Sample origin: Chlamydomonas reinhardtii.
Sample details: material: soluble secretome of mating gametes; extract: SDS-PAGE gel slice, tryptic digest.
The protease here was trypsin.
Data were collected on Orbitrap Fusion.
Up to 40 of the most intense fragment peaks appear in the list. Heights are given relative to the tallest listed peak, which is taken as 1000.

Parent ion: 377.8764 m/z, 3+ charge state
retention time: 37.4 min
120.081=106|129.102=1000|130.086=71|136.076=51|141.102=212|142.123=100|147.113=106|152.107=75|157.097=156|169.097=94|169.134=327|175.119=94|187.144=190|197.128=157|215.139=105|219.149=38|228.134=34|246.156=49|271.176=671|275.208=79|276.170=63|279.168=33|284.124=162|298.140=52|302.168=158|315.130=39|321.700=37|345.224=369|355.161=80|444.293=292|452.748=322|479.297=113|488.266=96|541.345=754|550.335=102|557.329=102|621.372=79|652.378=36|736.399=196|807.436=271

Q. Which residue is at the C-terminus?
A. K (lysine).

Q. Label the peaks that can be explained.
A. 129.10 [a2], 452.75 [y9²⁺], 807.44 [y8], 736.40 [y7], 284.12 [internal PAD], 302.17 [y9³⁺], 157.10 [b2], 479.30 [y4], 120.08 [imm F], 147.11 [y1], 550.34 [y5], 488.27 [y10²⁺], 355.16 [internal APAD], 275.21 [y2], 621.37 [y6], 130.09 [y1-NH3], 315.13 [internal DAAG], 228.13 [b3]

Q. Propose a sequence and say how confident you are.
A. GVAPADAAGFKK - near certain, 99%